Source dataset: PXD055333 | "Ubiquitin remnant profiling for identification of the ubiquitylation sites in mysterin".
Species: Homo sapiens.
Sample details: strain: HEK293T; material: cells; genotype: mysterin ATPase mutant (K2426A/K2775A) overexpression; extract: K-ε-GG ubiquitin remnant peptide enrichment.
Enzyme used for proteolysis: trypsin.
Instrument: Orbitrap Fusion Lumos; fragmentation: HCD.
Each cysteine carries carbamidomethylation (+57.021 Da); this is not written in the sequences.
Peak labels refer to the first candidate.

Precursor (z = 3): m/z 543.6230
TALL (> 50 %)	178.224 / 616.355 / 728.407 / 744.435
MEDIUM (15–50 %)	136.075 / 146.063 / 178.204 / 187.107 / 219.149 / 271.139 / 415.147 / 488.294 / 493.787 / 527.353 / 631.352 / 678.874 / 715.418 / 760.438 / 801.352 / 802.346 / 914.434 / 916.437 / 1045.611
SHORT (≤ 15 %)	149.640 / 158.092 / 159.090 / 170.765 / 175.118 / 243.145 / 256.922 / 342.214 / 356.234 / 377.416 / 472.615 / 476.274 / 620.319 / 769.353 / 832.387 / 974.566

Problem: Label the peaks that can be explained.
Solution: 728.407 y11++; 616.355 y4; 801.352 b6; 914.434 b7; 715.418 y5; 488.294 y3; 146.063 a1; 678.874 y10++; 175.118 y1; 158.092 y1-NH3

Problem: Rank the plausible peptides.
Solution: [+42.0106]-MVDREQLVQK[+114.0429]AR, firm

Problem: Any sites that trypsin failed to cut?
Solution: The missed-cleavage count is 1, with no cut after R4.

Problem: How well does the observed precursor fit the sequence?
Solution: The mass error is +0.5 ppm, as the calculated m/z is 543.6228.

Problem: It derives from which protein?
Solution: 14-3-3 protein gamma (YWHAG, P61981), residues 1 to 12.

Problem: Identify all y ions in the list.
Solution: y1, y3, y4, y5, y10 and y11.